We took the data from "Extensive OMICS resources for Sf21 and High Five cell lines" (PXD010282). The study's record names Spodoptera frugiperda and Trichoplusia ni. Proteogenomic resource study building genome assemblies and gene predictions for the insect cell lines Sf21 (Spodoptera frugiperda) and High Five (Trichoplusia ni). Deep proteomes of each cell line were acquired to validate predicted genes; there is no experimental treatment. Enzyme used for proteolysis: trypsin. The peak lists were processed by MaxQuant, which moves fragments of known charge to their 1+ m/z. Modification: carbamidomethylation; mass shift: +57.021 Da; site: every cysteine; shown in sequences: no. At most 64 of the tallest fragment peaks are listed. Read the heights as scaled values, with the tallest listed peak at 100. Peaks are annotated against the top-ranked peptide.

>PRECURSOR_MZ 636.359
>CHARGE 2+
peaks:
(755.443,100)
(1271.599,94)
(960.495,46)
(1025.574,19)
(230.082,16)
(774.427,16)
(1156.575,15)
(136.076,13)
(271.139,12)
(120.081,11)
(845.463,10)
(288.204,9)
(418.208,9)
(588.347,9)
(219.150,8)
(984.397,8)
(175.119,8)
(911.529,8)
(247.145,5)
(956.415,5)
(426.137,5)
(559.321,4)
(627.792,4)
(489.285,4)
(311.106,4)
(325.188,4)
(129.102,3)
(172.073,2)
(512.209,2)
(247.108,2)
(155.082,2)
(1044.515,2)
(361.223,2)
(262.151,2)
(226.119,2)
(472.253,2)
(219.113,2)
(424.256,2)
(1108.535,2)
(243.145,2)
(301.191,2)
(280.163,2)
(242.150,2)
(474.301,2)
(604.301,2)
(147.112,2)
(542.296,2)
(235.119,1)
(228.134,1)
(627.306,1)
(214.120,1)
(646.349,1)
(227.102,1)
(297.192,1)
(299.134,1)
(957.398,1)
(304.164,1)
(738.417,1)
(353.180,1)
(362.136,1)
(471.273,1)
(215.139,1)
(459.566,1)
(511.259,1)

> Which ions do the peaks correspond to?
120.081 imm. F | 175.119 y1 | 219.150 a2 | 247.145 b2 | 262.151 y2 | 271.139 VNG internal | 418.208 b4 | 542.296 y5-17 | 559.321 y5 | 738.417 y7-17 | 755.443 y7 | 911.529 y9 | 1025.574 y10

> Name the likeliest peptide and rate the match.
FVNGVPVPSISR - 99%